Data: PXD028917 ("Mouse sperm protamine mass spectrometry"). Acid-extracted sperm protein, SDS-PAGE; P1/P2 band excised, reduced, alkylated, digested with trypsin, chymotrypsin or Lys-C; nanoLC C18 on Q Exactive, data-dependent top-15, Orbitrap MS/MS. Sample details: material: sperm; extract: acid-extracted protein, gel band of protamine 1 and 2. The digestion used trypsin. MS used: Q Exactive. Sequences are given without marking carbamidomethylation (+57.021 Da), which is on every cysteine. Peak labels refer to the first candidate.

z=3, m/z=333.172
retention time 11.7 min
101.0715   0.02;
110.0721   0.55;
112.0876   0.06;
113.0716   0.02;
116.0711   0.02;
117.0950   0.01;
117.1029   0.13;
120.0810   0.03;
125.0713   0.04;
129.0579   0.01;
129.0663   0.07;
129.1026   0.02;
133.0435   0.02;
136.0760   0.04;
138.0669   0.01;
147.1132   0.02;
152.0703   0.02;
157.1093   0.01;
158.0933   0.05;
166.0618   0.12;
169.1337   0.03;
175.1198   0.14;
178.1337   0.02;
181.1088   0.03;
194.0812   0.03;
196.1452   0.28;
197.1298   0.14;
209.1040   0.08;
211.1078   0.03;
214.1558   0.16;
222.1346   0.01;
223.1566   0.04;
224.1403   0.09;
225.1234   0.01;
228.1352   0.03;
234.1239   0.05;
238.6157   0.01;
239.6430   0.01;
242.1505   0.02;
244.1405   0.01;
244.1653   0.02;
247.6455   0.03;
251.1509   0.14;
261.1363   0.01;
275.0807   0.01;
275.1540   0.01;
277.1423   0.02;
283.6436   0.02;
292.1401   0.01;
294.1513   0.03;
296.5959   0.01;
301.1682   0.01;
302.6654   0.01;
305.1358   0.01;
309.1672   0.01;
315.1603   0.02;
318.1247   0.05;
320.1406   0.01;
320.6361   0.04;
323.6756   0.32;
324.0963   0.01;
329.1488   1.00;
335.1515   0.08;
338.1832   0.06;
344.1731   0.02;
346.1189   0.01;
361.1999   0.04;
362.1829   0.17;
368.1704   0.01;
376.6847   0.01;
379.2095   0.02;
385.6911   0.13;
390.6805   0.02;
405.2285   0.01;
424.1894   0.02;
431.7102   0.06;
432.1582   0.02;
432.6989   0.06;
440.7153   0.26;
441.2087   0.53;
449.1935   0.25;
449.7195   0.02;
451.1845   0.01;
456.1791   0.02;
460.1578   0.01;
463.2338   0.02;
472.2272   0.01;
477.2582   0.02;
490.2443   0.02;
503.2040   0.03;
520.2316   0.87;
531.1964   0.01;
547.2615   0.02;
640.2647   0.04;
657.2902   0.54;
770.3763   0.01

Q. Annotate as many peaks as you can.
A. y5++ 329.1488, y4 520.2316, imm(H) 110.0721, y5 657.2902, y7-NH3++ 441.2087, y3 449.1935, QI-CO internal 214.1558, y1 175.1198, IH internal 251.1509, y6++ 385.6911, y2 335.1515, HA internal 209.1040, imm(R-NH3) 112.0876, y2-NH3 318.1247, y1-NH3 158.0933, y5-NH3 640.2647, IH-CO internal 223.1566, y5-NH3++ 320.6361, b2-NH3 211.1078, y4-NH3 503.2040, b2 228.1352, HA-CO internal 181.1088, QIH internal 379.2095, y7++ 449.7195, imm(Q) 101.0715, QI internal 242.1505, imm(C(cam)) 133.0435, b4++ 239.6430, NC internal 275.0807, y6 770.3763, ANC internal 346.1189, y1-H2O 157.1093

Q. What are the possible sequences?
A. {"VQIHANCR": "very strong"}

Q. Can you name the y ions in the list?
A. y1, y2, y3, y4, y5, y6 and y7.

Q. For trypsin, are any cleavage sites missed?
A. No missed sites.